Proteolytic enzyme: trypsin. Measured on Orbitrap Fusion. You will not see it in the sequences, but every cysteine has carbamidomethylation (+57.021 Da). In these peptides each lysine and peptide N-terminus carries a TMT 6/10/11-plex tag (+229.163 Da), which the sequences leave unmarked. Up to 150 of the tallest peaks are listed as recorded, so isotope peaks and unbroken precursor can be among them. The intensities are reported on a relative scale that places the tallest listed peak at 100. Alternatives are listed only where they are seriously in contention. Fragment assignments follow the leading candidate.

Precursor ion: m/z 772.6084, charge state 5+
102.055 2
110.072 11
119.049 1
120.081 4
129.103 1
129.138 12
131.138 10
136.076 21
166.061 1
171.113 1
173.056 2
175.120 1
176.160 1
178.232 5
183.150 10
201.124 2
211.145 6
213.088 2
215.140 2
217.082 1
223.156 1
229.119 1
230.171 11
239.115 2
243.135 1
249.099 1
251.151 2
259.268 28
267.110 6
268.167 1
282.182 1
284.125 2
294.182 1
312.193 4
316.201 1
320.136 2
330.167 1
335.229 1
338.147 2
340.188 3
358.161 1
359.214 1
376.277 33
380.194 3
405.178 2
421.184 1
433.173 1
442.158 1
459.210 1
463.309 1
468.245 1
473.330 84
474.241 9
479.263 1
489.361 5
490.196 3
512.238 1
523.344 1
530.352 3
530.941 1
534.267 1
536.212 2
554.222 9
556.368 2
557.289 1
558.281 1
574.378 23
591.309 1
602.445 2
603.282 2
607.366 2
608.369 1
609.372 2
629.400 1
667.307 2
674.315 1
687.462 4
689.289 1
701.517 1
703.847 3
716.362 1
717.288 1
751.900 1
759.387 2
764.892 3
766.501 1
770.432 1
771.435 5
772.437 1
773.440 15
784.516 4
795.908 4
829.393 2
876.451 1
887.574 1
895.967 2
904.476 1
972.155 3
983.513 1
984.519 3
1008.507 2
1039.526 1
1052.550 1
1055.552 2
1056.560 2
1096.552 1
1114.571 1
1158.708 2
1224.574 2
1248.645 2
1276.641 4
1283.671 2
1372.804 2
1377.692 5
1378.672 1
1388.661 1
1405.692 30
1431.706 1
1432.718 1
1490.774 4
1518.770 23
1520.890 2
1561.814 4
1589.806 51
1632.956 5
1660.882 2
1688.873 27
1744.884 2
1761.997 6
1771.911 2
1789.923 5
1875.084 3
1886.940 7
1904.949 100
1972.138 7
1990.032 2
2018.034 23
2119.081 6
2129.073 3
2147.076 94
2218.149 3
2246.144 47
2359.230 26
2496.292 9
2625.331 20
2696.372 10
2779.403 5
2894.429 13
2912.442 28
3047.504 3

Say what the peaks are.
376.277,y1+ +K
473.330,y2+ +P
574.378,y3+ +T
687.462,y4+ +I
784.516,y5+ +P
359.214,b1+ +E
474.241,b2+ +D
603.282,b3+ +E
759.387,b4+ +R
380.194,b4++
557.289,b8++
1276.641,b9+ +Y
1405.692,b10+ +E
1518.770,b11+ +L
1589.806,b12+ +A
1688.873,b13+ +V
1789.923,b14+ +T
1904.949,b15+ +D
2018.034,b16+ +I
2147.076,b17+ +E
2246.144,b18+ +V
2359.230,b19+ +I
2496.292,b20+ +H
1248.645,b20++
2625.331,b21+ +E
2696.372,b22+ +A
2912.442,b24+ +TD
556.368,y3-H2O+
335.229,y4-H2O++
766.501,y5-H2O+
1283.671,y21-NH3++
829.393,b5-NH3+
1039.526,b7-NH3+
1096.552,b8-NH3+
1388.661,b10-NH3+
1771.911,b14-H2O+
1886.940,b15-H2O+
2129.073,b17-H2O+
1114.571,b18-H2O++
2779.403,b23-H2O+
2894.429,b24-H2O+
1377.692,a10+
1490.774,a11+
1561.814,a12+
1660.882,a13+
1990.032,a16+
2119.081,a17+
2218.149,a18+
171.113,int. LG
183.150,int. PL-CO
201.124,int. VT
211.145,int. PL
215.140,int. IT
217.082,int. TD
223.156,int. IH-CO
229.119,int. DI
239.115,int. HE-CO
243.135,int. EL
249.099,int. HE-H2O
251.151,int. IH
267.110,int. HE
268.167,int. PLG
294.182,int. PIT-H2O
312.193,int. PIT
320.136,int. HEA-H2O
330.167,int. TDI
338.147,int. HEA
358.161,int. DIE
459.210,int. TDIE
479.263,int. EVIH
102.055,imm. E
110.072,imm. H
136.076,imm. Y
230.171,tag ion
129.138,reporter
131.138,reporter

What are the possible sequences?
EDERSPLGYELAVTDIEVIHEATDYPITPK
Match confidence: 99%

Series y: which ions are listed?
y1, y2, y3, y4 and y5.

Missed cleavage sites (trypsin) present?
The chain stayed uncut after R4, which makes 1.

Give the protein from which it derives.
Asparagine--tRNA ligase (asnS, P39772), residues 77 to 106.

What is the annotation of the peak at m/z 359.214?
m/z 359.214 represents b1+, namely the first residue (E), charge 1+.